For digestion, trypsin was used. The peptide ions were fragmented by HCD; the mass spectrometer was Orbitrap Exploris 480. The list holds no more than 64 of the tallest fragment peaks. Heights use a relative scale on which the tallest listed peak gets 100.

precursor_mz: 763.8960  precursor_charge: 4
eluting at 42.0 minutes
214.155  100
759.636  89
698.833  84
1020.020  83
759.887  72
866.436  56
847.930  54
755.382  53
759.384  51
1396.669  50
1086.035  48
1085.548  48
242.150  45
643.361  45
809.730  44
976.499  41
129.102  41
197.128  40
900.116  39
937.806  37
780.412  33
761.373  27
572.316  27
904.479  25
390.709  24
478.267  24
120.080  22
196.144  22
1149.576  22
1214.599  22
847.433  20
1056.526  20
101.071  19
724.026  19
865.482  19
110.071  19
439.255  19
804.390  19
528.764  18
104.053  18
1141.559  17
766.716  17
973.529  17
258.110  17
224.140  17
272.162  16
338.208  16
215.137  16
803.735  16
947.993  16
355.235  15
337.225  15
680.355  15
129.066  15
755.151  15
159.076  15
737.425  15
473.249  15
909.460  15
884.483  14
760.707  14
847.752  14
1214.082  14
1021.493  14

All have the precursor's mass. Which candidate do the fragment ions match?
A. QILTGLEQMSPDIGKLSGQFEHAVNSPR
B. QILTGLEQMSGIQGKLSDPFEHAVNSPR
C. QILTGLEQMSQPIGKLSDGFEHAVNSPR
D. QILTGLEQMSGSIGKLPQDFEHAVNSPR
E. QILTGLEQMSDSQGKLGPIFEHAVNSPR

D; QILTGLEQMSGSIGKLPQDFEHAVNSPR.

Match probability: 0.99
Fragment annotation: {"214.155": "a2", "759.636": "prec-NH3⁴⁺", "698.833": "y12²⁺", "1020.020": "y19²⁺", "759.887": "prec-NH3⁴⁺ 13C", "866.436": "y24³⁺", "847.930": "y15²⁺", "755.382": "y13²⁺", "759.384": "prec-H2O⁴⁺", "1396.669": "y12", "1085.548": "y20²⁺", "242.150": "b2", "643.361": "y6", "809.730": "y22³⁺", "976.499": "y18²⁺", "900.116": "y25³⁺", "937.806": "y26³⁺", "780.412": "y7", "572.316": "y5", "904.479": "y16²⁺", "390.709": "y7²⁺", "120.080": "immonium F", "1149.576": "y21²⁺", "847.433": "y23³⁺", "1056.526": "y9", "101.071": "a1", "724.026": "y20³⁺", "865.482": "b8-H2O", "110.071": "immonium H", "439.255": "b4-NH3", "528.764": "y9²⁺", "104.053": "immonium M", "1141.559": "b11-NH3", "766.716": "y21³⁺", "258.110": "internal EQ", "224.140": "b2-H2O", "272.162": "internal LTG", "338.208": "b3-NH3", "947.993": "y17²⁺", "355.235": "b3", "337.225": "b3-H2O", "680.355": "y19³⁺", "159.076": "internal TG", "737.425": "b7-H2O", "473.249": "y4", "909.460": "y8", "1214.082": "y22²⁺"}